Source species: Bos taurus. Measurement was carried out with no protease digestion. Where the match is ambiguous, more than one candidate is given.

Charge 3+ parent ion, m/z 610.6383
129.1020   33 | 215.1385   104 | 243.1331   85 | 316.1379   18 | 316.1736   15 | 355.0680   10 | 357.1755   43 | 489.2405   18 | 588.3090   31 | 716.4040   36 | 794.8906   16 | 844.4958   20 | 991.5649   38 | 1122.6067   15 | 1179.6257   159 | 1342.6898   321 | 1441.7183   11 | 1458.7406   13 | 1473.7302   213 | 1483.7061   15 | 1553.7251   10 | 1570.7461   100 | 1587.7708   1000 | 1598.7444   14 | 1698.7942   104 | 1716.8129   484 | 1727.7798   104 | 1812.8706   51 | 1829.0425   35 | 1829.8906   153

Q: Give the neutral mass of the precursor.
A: 1828.893 Da, from (m/z − 1.00728) × 3.

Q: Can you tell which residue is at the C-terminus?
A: E, that is, glutamate.

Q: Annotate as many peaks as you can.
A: a2 at 215.1385; b2 at 243.1331; b3 at 357.1755; y4 at 489.2405; y5 at 588.3090; y6 at 716.4040; y7 at 844.4958; y8 at 991.5649; y9 at 1122.6067; y10 at 1179.6257; y11 at 1342.6898; y12 at 1473.7302; y13-NH3 at 1570.7461; y13 at 1587.7708; y14-H2O at 1698.7942; y14 at 1716.8129; p at 1829.8906

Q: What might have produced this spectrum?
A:
1. LENMYGMFKKVNARE, very strong, 99%

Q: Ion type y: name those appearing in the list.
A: y4, y5, y6, y7, y8, y9, y10, y11, y12, y13 and y14.